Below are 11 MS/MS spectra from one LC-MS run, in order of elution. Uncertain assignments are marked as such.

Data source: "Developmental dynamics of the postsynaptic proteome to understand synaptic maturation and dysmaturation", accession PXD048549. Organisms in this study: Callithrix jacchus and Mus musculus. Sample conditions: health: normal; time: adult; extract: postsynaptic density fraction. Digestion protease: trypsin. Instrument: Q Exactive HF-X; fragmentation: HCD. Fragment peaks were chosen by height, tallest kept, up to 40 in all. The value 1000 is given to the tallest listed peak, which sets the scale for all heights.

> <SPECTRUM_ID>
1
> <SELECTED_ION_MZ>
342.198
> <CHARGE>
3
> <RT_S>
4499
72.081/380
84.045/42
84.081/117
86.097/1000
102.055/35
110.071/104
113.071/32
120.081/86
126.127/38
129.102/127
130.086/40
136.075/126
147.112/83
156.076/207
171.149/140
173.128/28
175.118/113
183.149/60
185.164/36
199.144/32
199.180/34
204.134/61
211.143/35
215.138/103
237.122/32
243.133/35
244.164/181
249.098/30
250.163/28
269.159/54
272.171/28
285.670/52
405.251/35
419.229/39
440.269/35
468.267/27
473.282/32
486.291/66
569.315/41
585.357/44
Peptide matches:
1) LLEHLSGAGK (0.90)
Protein match: ATP-dependent 6-phosphofructokinase (PFKP, F6UP74) | Protein positions: 16-25 | Species: Callithrix jacchus | Measured neutral mass: 1023.572 Da
Fragment annotation: 84.045 [immonium E-18] | 84.081 [immonium K-17] | 86.097 [immonium L/I] | 102.055 [immonium E] | 110.071 [immonium H] | 129.102 [y1-18] | 130.086 [y1-17] | 147.112 [y1] | 199.180 [a2] | 204.134 [y2] | 419.229 [y5]

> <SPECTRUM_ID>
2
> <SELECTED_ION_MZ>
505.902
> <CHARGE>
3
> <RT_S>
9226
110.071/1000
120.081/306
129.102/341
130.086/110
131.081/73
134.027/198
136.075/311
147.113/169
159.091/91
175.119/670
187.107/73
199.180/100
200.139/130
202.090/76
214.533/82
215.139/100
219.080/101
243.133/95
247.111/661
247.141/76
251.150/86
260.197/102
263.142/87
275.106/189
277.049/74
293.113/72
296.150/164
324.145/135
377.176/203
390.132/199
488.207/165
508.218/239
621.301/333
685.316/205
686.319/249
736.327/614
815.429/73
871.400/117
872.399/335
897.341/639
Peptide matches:
1) GTFAHLSELHC(cm)DK (0.60)
Measured neutral mass: 1514.684 Da
Fragment annotation: 110.071 [immonium H] | 120.081 [immonium F] | 129.102 [y1-18] | 130.086 [y1-17] | 131.081 [a2] | 147.113 [y1] | 377.176 [b4]
Apparently also in the isolation window: IC(cm)DLMSDR [z=2] - 175.119 [y1] | 275.106 [b2] | 390.132 [b3] | 508.218 [y4] | 621.301 [y5] | 736.327 [y6] | 897.341 [y7]

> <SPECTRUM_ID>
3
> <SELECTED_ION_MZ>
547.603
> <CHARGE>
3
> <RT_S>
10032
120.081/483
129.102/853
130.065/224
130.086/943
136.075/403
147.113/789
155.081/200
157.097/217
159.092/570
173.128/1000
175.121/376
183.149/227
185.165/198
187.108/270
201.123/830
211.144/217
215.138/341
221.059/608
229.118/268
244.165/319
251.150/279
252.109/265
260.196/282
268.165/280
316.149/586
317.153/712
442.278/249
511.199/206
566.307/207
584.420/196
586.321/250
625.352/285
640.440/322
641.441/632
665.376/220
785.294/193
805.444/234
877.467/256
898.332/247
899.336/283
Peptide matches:
1) SC(cm)SLVLEHQPDNIK (0.60)
Measured neutral mass: 1639.787 Da
Fragment annotation: 129.102 [y1-18] | 130.086 [y1-17] | 147.113 [y1] | 221.059 [a2] | 260.196 [y2] | 586.321 [y5]

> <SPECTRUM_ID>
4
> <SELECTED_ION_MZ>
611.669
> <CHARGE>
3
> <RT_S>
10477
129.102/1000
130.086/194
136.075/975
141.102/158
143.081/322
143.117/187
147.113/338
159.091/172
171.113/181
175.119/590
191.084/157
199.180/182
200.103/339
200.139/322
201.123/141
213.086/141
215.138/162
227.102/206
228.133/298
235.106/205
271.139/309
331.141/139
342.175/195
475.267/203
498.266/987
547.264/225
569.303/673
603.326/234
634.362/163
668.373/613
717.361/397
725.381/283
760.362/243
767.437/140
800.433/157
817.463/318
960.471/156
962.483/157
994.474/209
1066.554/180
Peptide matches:
1) AQAAPEKEVAAVVAPPER (0.90)
Protein match: Neurabin-2 (PPP1R9B, U3FE03) | Protein positions: 345-362 | Species: Callithrix jacchus | Measured neutral mass: 1831.985 Da
Fragment annotation: 175.119 [y1] | 200.103 [b2] | 271.139 [b3] | 342.175 [b4] | 498.266 [y4] | 569.303 [y5] | 668.373 [y6] | 767.437 [y7] | 1066.554 [b11]

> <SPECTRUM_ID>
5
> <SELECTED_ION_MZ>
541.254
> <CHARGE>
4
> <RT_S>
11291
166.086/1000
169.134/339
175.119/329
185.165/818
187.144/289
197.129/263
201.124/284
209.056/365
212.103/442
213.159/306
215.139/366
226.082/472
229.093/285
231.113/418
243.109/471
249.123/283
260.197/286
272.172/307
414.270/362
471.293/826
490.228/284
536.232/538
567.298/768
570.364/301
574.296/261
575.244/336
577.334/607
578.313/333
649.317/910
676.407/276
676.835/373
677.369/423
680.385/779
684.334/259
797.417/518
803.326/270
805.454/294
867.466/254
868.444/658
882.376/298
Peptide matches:
1) KYEDIC(cm)PSTHNMDVPNIK (0.90)
Measured neutral mass: 2160.987 Da
Fragment annotation: 260.197 [y2] | 471.293 [y4] | 536.232 [b4] | 570.364 [y5] | 649.317 [b5] | 676.835 [y12^2+]

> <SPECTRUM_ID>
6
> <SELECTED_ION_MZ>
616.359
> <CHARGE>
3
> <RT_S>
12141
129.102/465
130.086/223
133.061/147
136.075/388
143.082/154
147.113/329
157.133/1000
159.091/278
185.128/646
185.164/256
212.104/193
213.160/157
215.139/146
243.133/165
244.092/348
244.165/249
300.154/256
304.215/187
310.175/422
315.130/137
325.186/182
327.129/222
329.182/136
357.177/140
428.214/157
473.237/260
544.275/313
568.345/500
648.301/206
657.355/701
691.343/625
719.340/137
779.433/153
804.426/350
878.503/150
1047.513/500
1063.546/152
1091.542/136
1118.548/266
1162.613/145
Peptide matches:
1) AASPVKPTSLDLVPNLPK (0.60)
Measured neutral mass: 1846.055 Da
Fragment annotation: 129.102 [y1-18] | 130.086 [y1-17] | 143.082 [b2] | 147.113 [y1] | 212.104 [b3-18] | 244.165 [y2] | 568.345 [y5] | 878.503 [y8-17]

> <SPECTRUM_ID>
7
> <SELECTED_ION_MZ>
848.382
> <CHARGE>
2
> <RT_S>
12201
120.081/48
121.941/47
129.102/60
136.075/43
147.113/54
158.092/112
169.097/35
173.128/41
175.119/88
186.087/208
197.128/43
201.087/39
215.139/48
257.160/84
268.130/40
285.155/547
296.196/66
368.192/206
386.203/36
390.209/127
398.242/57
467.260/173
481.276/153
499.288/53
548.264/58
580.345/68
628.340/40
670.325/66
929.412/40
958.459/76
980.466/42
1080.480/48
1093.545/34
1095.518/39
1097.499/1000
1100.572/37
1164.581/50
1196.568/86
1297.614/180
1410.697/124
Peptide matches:
1) C(cm)GNQAAIM(ox)ELDDTLK (0.90)
Measured neutral mass: 1694.749 Da
Fragment annotation: 129.102 [y1-18] | 147.113 [y1] | 980.466 [y8] | 1093.545 [y9] | 1164.581 [y10]
Apparently also in the isolation window: NAVITVPAYFNDSQR [z=2] - 175.119 [y1] | 186.087 [b2] | 285.155 [b3] | 390.209 [y3] | 398.242 [b4] | 499.288 [b5] | 929.412 [y7] | 1097.499 [y9] | 1196.568 [y10] | 1297.614 [y11] | 1410.697 [y12]

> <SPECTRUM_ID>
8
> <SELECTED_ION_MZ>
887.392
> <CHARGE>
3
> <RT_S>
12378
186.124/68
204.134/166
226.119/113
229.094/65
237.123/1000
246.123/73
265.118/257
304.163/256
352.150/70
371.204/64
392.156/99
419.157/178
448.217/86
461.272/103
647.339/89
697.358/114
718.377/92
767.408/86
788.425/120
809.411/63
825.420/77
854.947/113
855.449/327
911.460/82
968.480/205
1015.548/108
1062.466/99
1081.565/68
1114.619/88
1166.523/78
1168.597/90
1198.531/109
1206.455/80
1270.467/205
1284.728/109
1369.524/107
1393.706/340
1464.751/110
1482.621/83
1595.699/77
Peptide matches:
1) TYSWDNAQVLLVGNKC(cm)DM(ox)EDER (0.60)
2) TYSWDNAQVILVGNKC(cm)DM(ox)EDER (0.30)
These differ only by I and L, which have the same mass.
Measured neutral mass: 2659.154 Da
Fragment annotation for the leading candidate: 237.123 [a2] | 265.118 [b2] | 304.163 [y2] | 352.150 [b3] | 1166.523 [y20-64^2+] | 1198.531 [y20^2+] | 1270.467 [y10] | 1369.524 [y11] | 1482.621 [y12] | 1595.699 [y13]

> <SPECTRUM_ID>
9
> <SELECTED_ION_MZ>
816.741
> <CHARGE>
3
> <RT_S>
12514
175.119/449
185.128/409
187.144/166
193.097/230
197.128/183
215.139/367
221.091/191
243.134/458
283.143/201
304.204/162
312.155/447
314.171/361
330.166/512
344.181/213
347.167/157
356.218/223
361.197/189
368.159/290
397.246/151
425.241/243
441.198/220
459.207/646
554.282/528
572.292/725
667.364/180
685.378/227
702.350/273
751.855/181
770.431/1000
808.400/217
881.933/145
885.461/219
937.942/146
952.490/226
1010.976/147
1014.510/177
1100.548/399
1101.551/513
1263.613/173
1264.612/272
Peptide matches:
1) KDALLSALSIQNYHLEC(cm)NETK (0.60)
2) TKQWTGC(cm)RSLDDSSANLVRPR (0.10)
More than one sequence is compatible with the scan.
Measured neutral mass: 2447.201 Da
Fragment annotation for the leading candidate: 1010.976 [y17^2+]

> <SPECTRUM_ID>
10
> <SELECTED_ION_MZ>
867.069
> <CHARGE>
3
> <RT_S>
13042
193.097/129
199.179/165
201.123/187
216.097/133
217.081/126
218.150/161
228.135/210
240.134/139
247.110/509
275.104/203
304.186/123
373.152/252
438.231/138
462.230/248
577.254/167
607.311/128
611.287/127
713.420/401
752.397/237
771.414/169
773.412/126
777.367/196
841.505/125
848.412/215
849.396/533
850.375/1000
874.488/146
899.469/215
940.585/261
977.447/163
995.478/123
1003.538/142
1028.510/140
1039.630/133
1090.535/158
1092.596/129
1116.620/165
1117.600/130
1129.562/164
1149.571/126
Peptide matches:
1) LC(cm)GYDYGPHFQGILEASLDGNSGK (0.90)
Protein match: Fatty acid synthase (FASN, A0A8I3WB95) | Protein positions: 1108-1131 | Species: Callithrix jacchus | Measured neutral mass: 2598.185 Da
Fragment annotation: 247.110 [a2] | 275.104 [b2] | 462.230 [y5] | 577.254 [y6] | 777.367 [y8] | 848.412 [y9] | 977.447 [y10] | 995.478 [y19^2+] | 1090.535 [y11]

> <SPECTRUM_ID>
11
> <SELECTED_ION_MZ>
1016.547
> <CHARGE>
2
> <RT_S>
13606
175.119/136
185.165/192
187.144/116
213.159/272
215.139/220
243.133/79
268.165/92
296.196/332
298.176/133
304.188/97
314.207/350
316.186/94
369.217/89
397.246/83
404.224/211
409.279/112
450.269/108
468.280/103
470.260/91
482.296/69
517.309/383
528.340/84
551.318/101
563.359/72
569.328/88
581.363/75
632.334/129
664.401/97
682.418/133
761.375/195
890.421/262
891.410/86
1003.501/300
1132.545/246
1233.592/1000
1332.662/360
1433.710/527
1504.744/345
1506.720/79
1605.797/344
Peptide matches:
1) LVTLTATVTELEEDLGTAR (0.99)
Protein match: PTPRF interacting protein alpha 4 (PPFIA4, F7FQE1) | Protein positions: 249-267 | Species: Callithrix jacchus | Measured neutral mass: 2031.079 Da
Fragment annotation: 175.119 [y1] | 185.165 [a2] | 187.144 [int TL-28] | 213.159 [b2] | 215.139 [int TL] | 243.133 [int EL] | 296.196 [b3-18] | 298.176 [int TLT-18] | 314.207 [b3] | 316.186 [int TLT] | 404.224 [y4] | 409.279 [b4-18] | 517.309 [y5] | 528.340 [b5] | 581.363 [b6-18] | 632.334 [y6] | 682.418 [b7-18] | 761.375 [y7] | 890.421 [y8] | 1003.501 [y9] | 1132.545 [y10] | 1233.592 [y11] | 1332.662 [y12] | 1433.710 [y13] | 1504.744 [y14] | 1605.797 [y15]